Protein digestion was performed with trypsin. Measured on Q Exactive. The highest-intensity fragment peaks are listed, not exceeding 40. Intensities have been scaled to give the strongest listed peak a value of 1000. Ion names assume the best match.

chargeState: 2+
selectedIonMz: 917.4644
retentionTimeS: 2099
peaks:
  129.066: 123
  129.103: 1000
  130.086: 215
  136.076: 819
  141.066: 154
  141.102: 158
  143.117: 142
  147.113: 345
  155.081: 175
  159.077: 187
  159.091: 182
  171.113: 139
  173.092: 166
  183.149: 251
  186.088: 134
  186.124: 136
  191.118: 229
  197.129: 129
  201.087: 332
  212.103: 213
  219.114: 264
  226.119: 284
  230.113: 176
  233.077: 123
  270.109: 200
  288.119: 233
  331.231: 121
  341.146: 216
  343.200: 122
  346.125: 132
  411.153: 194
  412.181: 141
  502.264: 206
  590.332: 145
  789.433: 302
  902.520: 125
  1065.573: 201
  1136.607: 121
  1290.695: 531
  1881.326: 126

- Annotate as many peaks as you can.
  - y1, 147.113
- y3, 331.231
- y6, 590.332
- y9, 789.433
- y10, 902.520
- y11, 1065.573
- y12, 1136.607
- y14, 1290.695
- b2, 201.087
- b3, 288.119
- y1-H2O, 129.103
- y1-NH3, 130.086
- b3-H2O, 270.109
- b4-H2O, 341.146
- b5-H2O, 412.181
- a2, 173.092
- int GA, 129.066
- int SA-H2O, 141.066
- int LG-CO, 143.117
- int PG, 155.081
- int SA, 159.077
- int LG, 171.113
- int AN, 186.088
- int NP, 212.103
- int PGA, 226.119
- int SAA, 230.113
- int PGAYL, 502.264
- imm. Y, 136.076

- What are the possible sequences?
  AESAANPGAYLGAAMGALAK
Match confidence: 0.99

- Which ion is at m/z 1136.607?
  That peak, m/z 1136.607, is y12: the last 12 residues (AYLGAAMGALAK), charge 1+.